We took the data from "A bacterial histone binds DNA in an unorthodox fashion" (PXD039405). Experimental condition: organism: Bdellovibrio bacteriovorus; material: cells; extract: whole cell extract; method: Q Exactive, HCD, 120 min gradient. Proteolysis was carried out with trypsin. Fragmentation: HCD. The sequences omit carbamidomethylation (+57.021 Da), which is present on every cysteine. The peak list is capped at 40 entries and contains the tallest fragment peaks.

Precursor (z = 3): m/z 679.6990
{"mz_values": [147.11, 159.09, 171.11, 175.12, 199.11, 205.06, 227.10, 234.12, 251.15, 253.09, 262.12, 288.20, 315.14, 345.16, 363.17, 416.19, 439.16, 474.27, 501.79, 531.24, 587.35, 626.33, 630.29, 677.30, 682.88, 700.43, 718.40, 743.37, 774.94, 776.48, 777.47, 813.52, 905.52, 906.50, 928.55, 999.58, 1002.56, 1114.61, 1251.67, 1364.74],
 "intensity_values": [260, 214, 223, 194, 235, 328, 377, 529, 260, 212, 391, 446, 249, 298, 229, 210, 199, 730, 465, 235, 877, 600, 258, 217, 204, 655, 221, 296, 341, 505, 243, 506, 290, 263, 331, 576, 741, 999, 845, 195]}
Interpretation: M[+15.9949]GNGLLAIHDADILLGELR [0.99]
Mods: oxidation on M1
Backbone bonds with an ion: 14 of 18
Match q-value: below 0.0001
Source protein: Xaa-Pro aminopeptidase (B9G79_17310, A0A1Z3NCK7)
Protein's organism: Bdellovibrio bacteriovorus
Neutral mass: 2036.075 Da
Fragment matches:
171.11  int GL
175.12  y1+
205.06  b2+
251.15  int IH
253.09  int HD
288.20  y2+
439.16  int HDAD
474.27  y4+
587.35  y5+
626.33  y11++
682.88  y12++
700.43  y6+
718.40  y13++
774.94  y14++
813.52  y7+
928.55  y8+
999.58  y9+
1114.61  y10+
1251.67  y11+
1364.74  y12+